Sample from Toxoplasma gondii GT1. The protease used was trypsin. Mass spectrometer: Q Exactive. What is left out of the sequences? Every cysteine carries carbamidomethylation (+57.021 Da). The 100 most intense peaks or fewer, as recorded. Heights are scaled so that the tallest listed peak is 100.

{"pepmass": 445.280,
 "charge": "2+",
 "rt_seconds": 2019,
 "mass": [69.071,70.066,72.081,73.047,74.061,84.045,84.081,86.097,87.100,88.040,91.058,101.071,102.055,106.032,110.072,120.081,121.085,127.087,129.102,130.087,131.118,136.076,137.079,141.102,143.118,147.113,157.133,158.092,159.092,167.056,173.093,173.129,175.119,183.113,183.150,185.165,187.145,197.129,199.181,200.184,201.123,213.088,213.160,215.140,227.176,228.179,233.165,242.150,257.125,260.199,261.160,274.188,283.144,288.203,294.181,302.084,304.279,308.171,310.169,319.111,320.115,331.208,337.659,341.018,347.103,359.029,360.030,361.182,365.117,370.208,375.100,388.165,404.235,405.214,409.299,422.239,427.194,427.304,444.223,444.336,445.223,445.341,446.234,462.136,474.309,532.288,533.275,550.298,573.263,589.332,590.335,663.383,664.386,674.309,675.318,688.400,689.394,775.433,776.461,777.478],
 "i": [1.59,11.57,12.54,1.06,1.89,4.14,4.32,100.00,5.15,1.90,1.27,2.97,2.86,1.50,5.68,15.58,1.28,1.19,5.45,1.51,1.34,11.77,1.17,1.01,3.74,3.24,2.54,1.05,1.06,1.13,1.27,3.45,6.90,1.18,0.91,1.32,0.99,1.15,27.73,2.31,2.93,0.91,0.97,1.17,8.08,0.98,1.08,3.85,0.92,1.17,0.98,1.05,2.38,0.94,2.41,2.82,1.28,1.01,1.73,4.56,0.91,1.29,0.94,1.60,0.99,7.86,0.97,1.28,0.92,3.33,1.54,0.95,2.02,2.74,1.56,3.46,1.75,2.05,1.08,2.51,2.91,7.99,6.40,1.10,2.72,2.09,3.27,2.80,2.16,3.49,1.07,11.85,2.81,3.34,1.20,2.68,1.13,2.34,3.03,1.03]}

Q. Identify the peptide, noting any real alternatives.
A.
1) LLLQQFK, 99%

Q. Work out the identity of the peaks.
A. y(1) (147.113), y(2) (294.181), y(3) (422.239), y(4) (550.298), y(5) (663.383), y(6) (776.461), b(2) (227.176), y(1)-H2O (129.102), y(1)-NH3 (130.087), y(3)-NH3 (405.214), y(4)-H2O (532.288), y(4)-NH3 (533.275), a(2) (199.181), int. LQ (242.150), int. QQ (257.125), int. LQQ (370.208), immonium Q-NH3 (84.045), immonium K-NH3 (84.081), immonium L/I (86.097), immonium Q (101.071), immonium F (120.081), immonium L/I iso1 (87.100), immonium F iso1 (121.085), a(2) iso1 (200.184), b(2) iso1 (228.179), y(5) iso1 (664.386)